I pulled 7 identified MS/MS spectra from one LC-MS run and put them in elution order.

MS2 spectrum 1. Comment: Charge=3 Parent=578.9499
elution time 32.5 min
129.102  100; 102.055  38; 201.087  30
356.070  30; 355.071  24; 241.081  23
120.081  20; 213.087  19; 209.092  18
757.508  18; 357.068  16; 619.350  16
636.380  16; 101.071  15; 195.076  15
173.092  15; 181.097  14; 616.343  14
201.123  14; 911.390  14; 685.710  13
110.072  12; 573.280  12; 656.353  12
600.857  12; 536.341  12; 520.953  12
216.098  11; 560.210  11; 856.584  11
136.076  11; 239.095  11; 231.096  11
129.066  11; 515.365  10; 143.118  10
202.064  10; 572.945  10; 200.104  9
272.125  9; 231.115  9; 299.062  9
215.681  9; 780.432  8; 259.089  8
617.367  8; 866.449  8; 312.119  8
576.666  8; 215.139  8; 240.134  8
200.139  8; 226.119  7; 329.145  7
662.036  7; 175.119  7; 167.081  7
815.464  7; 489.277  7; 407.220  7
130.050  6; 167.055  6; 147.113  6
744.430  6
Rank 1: QFEEEQEAKAELQR, highly likely, 90%
Assigned peaks:
101.07,a1
102.06,imm(E)
120.08,imm(F)
175.12,y1
572.95,prec-H2O^3+
573.28,prec-NH3^3+
616.34,y5
744.43,y6
815.46,y7

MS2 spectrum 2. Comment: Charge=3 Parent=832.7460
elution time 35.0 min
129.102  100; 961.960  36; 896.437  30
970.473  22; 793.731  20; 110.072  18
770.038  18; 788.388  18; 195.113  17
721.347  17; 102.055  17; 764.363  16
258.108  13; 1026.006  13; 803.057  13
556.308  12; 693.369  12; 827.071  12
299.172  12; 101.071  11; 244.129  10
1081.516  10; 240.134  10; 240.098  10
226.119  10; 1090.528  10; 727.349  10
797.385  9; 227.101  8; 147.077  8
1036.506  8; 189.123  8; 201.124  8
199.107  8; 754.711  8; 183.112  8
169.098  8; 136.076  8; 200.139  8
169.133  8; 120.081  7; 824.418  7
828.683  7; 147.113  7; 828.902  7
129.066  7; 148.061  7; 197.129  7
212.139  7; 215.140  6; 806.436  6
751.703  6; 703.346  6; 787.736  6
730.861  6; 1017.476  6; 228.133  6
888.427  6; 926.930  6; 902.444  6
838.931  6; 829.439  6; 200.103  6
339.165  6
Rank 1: KDAQLHLDDAVRGQEDMKEQVA, almost certain, 99%
Assigned peaks:
101.07,imm(Q)
102.06,imm(E)
110.07,imm(H)
189.12,y2
226.12,b2-H2O
227.10,b2-NH3
244.13,b2
299.17,y3-H2O
556.31,b5
693.37,b6
730.86,y13^2+
751.70,y20^3+
788.39,y14^2+
827.07,prec-NH3^3+
838.93,b15^2+
896.44,b16^2+
902.44,y16^2+
961.96,b17^2+
1017.48,b18-NH3^2+
1026.01,b18^2+
1036.51,b9
1081.52,b19-H2O^2+
1090.53,b19^2+

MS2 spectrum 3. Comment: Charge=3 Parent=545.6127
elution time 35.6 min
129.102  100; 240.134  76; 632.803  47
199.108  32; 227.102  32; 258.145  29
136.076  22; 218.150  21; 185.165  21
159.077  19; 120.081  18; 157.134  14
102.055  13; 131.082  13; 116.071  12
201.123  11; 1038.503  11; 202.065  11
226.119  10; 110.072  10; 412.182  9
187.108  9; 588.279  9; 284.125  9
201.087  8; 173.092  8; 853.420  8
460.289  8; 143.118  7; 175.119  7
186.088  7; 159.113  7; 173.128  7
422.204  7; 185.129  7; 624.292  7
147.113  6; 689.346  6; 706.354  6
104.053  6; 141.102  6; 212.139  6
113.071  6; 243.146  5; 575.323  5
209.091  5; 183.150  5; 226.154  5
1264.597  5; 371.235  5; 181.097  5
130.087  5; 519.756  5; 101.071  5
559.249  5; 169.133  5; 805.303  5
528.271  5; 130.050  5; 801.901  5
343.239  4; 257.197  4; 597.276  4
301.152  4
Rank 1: ASVIPEGQFMDNKKA, almost certain, 99%
Assigned peaks:
101.07,imm(Q)
102.06,imm(E)
104.05,imm(M)
120.08,imm(F)
131.08,a2
159.08,b2
201.12,y2-NH3
218.15,y2
240.13,b3-H2O
258.15,b3
284.13,int(PEG)
412.18,int(PEGQ)
460.29,y4
519.76,y9^2+
559.25,int(PEGQF)
575.32,y5
624.29,y11-NH3^2+
632.80,y11^2+
689.35,y12^2+
706.35,y6
853.42,y7
1038.50,y9
1264.60,y11

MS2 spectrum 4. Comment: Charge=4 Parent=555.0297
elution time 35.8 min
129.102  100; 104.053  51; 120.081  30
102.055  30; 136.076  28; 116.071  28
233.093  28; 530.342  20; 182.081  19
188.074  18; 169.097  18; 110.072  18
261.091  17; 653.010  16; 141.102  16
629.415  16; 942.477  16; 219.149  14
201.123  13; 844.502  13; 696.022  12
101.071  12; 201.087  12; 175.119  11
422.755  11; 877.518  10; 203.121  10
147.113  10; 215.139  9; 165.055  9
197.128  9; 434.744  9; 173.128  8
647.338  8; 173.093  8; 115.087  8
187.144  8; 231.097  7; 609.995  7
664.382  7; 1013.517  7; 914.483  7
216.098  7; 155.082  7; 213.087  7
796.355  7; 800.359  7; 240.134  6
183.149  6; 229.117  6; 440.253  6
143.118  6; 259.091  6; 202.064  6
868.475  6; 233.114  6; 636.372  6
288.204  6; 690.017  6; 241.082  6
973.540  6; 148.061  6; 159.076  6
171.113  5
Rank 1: MEEAQERADIAESQVNKLR, almost certain, 99%
Assigned peaks:
101.07,imm(Q)
102.06,imm(E)
104.05,imm(M)
175.12,y1
233.09,a2
261.09,b2
288.20,y2
422.76,y7^2+
530.34,y4
610.00,y16^3+
629.42,y5
653.01,y17^3+
696.02,y18^3+
844.50,y7
914.48,y16^2+
973.54,y8

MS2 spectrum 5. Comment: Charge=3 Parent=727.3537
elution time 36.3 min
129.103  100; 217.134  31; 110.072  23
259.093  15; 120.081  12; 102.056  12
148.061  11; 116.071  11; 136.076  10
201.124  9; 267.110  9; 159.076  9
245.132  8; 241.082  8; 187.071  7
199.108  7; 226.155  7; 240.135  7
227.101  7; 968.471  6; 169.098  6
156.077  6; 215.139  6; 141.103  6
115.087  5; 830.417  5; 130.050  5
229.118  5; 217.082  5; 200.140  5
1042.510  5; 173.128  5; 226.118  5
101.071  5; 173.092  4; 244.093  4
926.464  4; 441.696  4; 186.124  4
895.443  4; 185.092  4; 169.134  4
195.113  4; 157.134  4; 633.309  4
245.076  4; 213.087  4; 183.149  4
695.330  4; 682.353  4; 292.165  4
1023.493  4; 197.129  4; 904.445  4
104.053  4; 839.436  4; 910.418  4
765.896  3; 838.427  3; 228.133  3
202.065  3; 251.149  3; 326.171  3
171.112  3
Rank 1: PFGNTHNNFKLNYKVEEE, highly likely, 90%
Assigned peaks:
102.06,imm(E)
110.07,imm(H)
120.08,imm(F)
130.05,y1-H2O
136.08,imm(Y)
148.06,y1
217.13,a2
245.13,b2
259.09,y2-H2O
441.70,b8^2+
633.31,y5
838.43,b14^2+
910.42,y7
968.47,y16^2+
1023.49,y8

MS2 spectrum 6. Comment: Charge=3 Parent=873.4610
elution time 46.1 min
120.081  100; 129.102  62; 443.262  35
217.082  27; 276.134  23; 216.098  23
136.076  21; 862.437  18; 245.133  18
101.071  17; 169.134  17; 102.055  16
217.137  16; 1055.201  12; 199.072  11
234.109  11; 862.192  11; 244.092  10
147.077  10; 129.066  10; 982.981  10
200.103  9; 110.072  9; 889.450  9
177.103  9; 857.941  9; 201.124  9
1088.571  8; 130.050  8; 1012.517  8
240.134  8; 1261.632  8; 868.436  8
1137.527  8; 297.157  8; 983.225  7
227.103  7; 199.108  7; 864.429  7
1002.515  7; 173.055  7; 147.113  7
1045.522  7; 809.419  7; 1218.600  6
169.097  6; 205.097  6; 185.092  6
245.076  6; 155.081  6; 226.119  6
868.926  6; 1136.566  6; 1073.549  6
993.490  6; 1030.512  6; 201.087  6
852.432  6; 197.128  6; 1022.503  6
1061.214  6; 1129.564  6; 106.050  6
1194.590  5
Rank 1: LMVEMEKKLEKGEAIDSMIPAQK, highly likely, 90%
Assigned peaks:
101.07,imm(Q)
102.06,imm(E)
129.10,y1-H2O
147.11,y1
217.14,a2
245.13,b2
443.26,y4
889.45,y8
1002.52,y9
1073.55,y10
1088.57,b19^2+
1129.56,y20-NH3^2+

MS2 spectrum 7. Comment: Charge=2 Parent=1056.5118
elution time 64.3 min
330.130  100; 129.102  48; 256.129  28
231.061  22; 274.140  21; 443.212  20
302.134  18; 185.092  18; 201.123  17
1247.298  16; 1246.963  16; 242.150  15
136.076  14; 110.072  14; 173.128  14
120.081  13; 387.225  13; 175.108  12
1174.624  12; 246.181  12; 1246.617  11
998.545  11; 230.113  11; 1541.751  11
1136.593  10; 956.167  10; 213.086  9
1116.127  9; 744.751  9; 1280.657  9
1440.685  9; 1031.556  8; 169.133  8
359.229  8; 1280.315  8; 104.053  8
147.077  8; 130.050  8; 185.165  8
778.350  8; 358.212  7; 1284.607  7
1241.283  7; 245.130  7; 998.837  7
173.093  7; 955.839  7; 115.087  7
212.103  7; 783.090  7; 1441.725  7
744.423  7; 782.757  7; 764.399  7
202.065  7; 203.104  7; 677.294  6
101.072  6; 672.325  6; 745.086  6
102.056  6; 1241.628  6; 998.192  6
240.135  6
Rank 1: DDVIQTGVDNPGHPFIMTVG, highly likely, 90%
Assigned peaks:
101.07,imm(Q)
104.05,imm(M)
110.07,imm(H)
120.08,imm(F)
175.11,y2
231.06,b2
302.13,a3
330.13,b3
358.21,int(PFI)
443.21,b4
672.33,b6
764.40,y7
1284.61,y12
1440.69,y14
1541.75,y15

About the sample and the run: Species: Siniperca chuatsi. The study profiles the peptidome of Chouguiyu, a traditional fermented mandarin fish, after 0, 4 and 8 days of fermentation, with three samples per time point. It aims to identify ACE inhibitory peptides, their precursor proteins, and the microbes whose proteases may form them. Experimental condition: material: fermented fish (Chouguiyu); treatment: spontaneous fermentation; time: 8 days fermentation; extract: peptide extract (0.01 M HCl, ethanol deproteinised). Measurement was carried out with no protease digestion. Instrument used: Q Exactive HF. Fragmentation used: HCD.